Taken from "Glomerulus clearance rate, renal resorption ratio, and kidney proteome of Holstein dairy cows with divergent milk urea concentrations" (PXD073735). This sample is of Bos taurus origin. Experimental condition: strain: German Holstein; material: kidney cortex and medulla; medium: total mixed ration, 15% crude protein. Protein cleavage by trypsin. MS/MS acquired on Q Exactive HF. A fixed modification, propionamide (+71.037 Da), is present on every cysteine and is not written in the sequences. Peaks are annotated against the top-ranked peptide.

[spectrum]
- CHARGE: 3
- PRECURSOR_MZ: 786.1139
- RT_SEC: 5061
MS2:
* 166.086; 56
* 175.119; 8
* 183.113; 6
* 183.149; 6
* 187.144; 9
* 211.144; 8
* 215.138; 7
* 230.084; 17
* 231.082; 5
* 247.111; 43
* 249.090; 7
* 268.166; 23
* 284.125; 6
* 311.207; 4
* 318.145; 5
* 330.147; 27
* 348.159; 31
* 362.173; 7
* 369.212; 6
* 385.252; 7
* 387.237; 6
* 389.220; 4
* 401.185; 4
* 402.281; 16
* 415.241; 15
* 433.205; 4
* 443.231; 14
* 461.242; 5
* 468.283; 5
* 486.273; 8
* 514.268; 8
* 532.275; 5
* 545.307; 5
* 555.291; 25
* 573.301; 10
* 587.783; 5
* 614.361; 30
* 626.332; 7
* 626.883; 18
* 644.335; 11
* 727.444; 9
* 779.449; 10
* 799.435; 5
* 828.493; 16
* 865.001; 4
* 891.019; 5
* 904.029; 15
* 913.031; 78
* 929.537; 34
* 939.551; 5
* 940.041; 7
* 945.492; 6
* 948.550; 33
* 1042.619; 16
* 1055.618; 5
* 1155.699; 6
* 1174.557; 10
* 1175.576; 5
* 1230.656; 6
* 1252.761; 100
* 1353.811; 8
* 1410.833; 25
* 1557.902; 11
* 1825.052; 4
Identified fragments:
| m/z | ion |
|---|---|
| 175.119 | y1 +R |
| 402.281 | y3 +KV |
| 614.361 | y5 +PD |
| 727.444 | y6 +L |
| 828.493 | y7 +T |
| 929.537 | y8 +T |
| 1042.619 | y9 +L |
| 1155.699 | y10 +L |
| 1252.761 | y11 +P |
| 626.883 | y11²⁺ |
| 1353.811 | y12 +T |
| 1410.833 | y13 +G |
| 1557.902 | y14 +F |
| 779.449 | y14²⁺ |
| 1825.052 | y17 +PGL |
| 913.031 | y17²⁺ |
| 948.550 | y18²⁺ +A |
| 1055.618 | y20²⁺ +TI |
| 247.111 | b2 +VM[Oxidation] |
| 348.159 | b3 +T |
| 461.242 | b4 +I |
| 532.275 | b5 +A |
| 799.435 | b8 +PGL |
| 385.252 | y3-NH3 |
| 904.029 | y17-H2O²⁺ |
| 939.551 | y18-H2O²⁺ |
| 940.041 | y18-NH3²⁺ |
| 183.113 | b2-CH4SO |
| 330.147 | b3-H2O |
| 443.231 | b4-H2O |
| 468.283 | b5-CH4SO |
| 514.268 | b5-H2O |
| 183.149 | int. PL-CO |
| 187.144 | int. TI-CO |
| 211.144 | int. PL |
| 215.138 | int. TI |
| 249.090 | int. M[Oxidation]T |
| 268.166 | int. PGL |
| 362.173 | int. M[Oxidation]TI |
| 369.212 | int. GTPL |
| 573.301 | int. PGLFGT |
Putative peptide: VM[Oxidation]TIAPGLFGTPLLTTLPDKVR
Conf.: confident
Molecular formula: C108H182N26O30S
Monoisotopic mass: 2355.3236 Da
Explained intensity: 76%
Bond coverage: 16 of 21
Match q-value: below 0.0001
From protein: 3-hydroxyacyl-CoA dehydrogenase type-2 (HSD17B10, O02691)
Location: 193-214
Observed mass: 2355.320 Da